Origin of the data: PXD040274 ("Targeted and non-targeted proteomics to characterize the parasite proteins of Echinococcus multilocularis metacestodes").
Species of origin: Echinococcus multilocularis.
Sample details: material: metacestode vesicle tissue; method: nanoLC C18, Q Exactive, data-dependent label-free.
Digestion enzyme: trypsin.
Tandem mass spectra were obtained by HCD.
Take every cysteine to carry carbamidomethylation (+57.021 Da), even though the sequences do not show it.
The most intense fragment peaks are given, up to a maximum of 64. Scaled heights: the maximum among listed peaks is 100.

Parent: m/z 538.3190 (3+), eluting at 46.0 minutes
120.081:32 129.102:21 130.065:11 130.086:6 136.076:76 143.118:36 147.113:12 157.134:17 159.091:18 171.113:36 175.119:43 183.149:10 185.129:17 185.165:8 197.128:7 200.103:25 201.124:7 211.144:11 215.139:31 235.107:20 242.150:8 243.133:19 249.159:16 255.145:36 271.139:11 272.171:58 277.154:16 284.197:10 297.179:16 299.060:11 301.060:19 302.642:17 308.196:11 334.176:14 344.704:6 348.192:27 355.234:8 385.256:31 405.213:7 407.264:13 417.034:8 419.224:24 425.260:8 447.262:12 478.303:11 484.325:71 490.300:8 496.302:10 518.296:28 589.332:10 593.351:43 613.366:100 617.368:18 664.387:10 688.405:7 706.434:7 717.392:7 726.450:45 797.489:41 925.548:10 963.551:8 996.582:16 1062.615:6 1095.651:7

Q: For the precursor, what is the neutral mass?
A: The expression (m/z − 1.00728) × 3 evaluates to 1611.935 Da.

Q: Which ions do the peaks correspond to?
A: y1 +R at 175.119 | y2 +P at 272.171 | y3 +I at 385.256 | y4 +V at 484.325 | y5 +E at 613.366 | y6 +L at 726.450 | y7 +A at 797.489 | y8 +Q at 925.548 | y9 +A at 996.582 | y10 +V at 1095.651 | b2 +VA at 171.113 | b3 +Y at 334.176 | b4 +L at 447.262 | b5 +A at 518.296 | b6 +V at 617.368 | b7 +A at 688.405 | y2-NH3 at 255.145 | a2 at 143.118 | a5 at 490.300 | int(LA-CO) at 157.134 | int(IP-CO) at 183.149 | int(LA) at 185.129 | int(AQ) at 200.103 | int(IP) at 211.144 | int(LE-CO) at 215.139 | int(AY) at 235.107 | int(AVA) at 242.150 | int(LE) at 243.133 | int(YL-CO) at 249.159 | int(AQA) at 271.139 | int(YL) at 277.154 | int(LAV) at 284.197 | int(AYL) at 348.192 | int(LAVA) at 355.234 | imm(Y) at 136.076

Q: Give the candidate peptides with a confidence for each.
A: VAYLAVAQALEVIPR (99%)

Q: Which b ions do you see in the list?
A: b2, b3, b4, b5, b6 and b7.

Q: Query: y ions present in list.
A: y1, y2, y3, y4, y5, y6, y7, y8, y9 and y10.